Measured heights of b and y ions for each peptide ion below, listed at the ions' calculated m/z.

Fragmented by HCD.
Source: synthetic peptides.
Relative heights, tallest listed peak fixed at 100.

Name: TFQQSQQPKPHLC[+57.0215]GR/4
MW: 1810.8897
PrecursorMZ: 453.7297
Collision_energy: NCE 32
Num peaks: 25
175.119 16 y1
232.140 8 y2
249.123 35 b2
253.131 9 y4^2
321.661 10 y5^2
322.176 5 y8^3
370.187 70 y6^2
377.182 5 b3
392.171 26 y3
434.235 18 y7^2
436.555 26 b11^3
436.559 26 y11^3
479.246 11 y12^3
482.761 100 y8^2
505.255 42 y4
521.932 5 y13^3
546.790 8 y9^2
610.819 6 y10^2
642.314 15 y5
654.328 57 b11^2
654.336 57 y11^2
710.870 4 b12^2
718.365 19 y12^2
739.367 96 y6
964.515 13 y8

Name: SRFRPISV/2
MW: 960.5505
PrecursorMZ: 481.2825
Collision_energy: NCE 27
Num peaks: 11
118.086 26 y1
205.118 100 y2
244.140 25 b2
274.159 19 b4^2
379.227 30 b6^2
415.255 40 y4
422.743 29 b7^2
437.767 11 y7^2
547.310 33 b4
571.356 10 y5
718.425 86 y6

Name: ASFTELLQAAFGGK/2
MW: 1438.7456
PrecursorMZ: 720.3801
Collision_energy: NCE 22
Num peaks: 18
147.113 21 y1
204.134 13 y2
261.156 52 y3
407.193 28 b4
408.224 41 y4
479.261 28 y5
536.235 29 b5
550.298 43 y6
641.346 22 y12^2
649.319 45 b6
678.357 100 y7
762.403 30 b7
791.441 83 y8
904.525 71 y9
961.499 30 b9
1033.568 51 y10
1134.615 26 y11
1179.604 20 b11

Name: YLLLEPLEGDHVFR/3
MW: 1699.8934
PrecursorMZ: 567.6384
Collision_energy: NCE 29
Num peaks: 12
175.119 14 y1
277.155 46 b2
322.187 5 y2
390.239 9 b3
535.275 100 y9^2
599.796 16 y10^2
656.338 25 y11^2
712.880 36 y12^2
730.363 16 y6
859.406 13 y7
1069.542 28 y9
1198.585 5 y10

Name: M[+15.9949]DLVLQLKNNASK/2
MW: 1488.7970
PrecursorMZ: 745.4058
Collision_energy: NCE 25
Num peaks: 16
147.113 9 y1
234.145 28 y2
263.070 35 b2
376.154 62 b3
475.222 50 b4
533.268 27 y5
588.306 9 b5
614.375 66 y11^2
661.363 26 y6
774.447 38 y7
829.449 17 b7
902.505 57 y8
957.544 6 b8
1015.589 100 y9
1114.658 41 y10
1256.667 9 b11

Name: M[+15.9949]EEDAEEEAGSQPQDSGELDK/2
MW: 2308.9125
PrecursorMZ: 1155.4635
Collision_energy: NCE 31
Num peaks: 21
262.140 9 y2
277.085 13 b2
375.224 6 y3
406.128 15 b3
521.155 16 b4
561.288 9 y5
592.192 12 b5
648.320 20 y6
721.234 12 b6
763.347 16 y7
850.277 6 b7
979.320 10 b8
988.458 100 y9
1050.357 7 b9
1107.378 3 b10
1116.517 6 y10
1203.549 6 y11
1260.570 39 y12
1331.607 24 y13
1460.650 11 y14
1589.693 8 y15

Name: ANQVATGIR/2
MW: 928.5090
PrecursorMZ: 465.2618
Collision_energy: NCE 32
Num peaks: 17
175.119 11 y1
186.087 20 b2
223.640 1 y4^2
259.158 1 y5^2
288.203 2 y2
308.692 1 y6^2
314.146 23 b3
345.224 15 y3
372.722 1 y7^2
413.214 4 b4
429.743 1 y8^2
446.272 24 y4
484.251 1 b5
517.309 100 y5
616.378 48 y6
744.436 22 y7
858.479 1 y8

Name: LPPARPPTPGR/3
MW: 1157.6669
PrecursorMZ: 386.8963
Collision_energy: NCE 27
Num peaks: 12
165.100 1 y3^2
175.119 1 y1
211.144 3 b2
312.677 1 y6^2
329.193 1 y3
390.727 1 y7^2
426.246 3 y8^2
430.241 1 y4
474.772 100 y9^2
523.299 13 y10^2
527.294 1 y5
624.346 5 y6

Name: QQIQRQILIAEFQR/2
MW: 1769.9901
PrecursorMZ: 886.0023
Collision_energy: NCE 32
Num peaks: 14
175.119 100 y1
257.124 41 b2
303.178 13 y2
450.246 93 y3
504.801 13 b8^2
596.862 12 b10^2
650.326 69 y5
763.410 21 y6
876.494 67 y7
989.578 50 y8
1008.595 17 b8
1117.636 70 y9
1121.679 50 b9
1321.759 70 b11

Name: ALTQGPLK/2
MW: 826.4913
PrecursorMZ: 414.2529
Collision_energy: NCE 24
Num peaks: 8
147.113 19 y1
185.128 33 b2
322.192 13 y6^2
357.250 4 y3
378.734 4 y7^2
542.330 10 y5
643.377 100 y6
756.461 7 y7

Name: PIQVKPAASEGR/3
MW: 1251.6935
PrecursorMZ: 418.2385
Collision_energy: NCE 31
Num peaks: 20
175.119 6 y1
211.144 13 b2
232.140 12 y2
332.213 3 b6^2
339.203 26 b3
344.175 21 y7^2
361.183 3 y3
367.732 2 b7^2
408.222 10 y8^2
438.271 5 b4
448.215 15 y4
457.756 2 y9^2
519.252 25 y5
521.786 6 y10^2
566.366 2 b5
578.328 12 y11^2
590.289 23 y6
687.342 100 y7
815.437 15 y8
914.505 8 y9

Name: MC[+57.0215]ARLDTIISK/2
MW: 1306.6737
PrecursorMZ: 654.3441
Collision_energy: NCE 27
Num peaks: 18
147.113 29 y1
234.145 96 y2
292.078 3 b2
347.229 36 y3
424.691 9 b7^2
460.313 3 y4
481.233 18 b8^2
519.217 3 b4
537.775 7 b9^2
561.361 26 y5
581.291 14 b10^2
747.328 35 b6
848.375 24 b7
961.459 79 b8
1016.610 4 y9
1074.543 100 b9
1161.575 31 b10
1176.641 3 y10